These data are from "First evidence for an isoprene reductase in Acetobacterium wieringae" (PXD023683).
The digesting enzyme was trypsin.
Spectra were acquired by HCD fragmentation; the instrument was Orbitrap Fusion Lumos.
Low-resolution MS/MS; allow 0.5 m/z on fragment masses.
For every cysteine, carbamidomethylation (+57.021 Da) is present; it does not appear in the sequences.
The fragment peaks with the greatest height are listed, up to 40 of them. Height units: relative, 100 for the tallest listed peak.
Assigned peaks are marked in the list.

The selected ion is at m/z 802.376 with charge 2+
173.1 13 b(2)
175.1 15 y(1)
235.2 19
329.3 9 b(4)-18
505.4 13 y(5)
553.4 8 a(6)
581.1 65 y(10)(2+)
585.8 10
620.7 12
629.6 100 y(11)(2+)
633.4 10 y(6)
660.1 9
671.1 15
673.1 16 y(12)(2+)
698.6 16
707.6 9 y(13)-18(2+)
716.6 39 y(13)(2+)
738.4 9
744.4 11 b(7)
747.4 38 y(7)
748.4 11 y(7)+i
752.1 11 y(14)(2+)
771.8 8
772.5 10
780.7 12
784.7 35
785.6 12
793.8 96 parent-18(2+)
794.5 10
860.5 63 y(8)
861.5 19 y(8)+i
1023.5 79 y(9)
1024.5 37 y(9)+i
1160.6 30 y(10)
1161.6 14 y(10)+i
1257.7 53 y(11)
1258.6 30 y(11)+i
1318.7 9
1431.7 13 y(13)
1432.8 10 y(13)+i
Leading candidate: TASSPHYLNQGASDR
Probability: 0.99
Mods: none
Molecular formula: C66H102N22O25
Monoisotopic mass: 1602.7386 Da
Observed mass: 1602.737 Da
Stretches of unproven order: G11-D14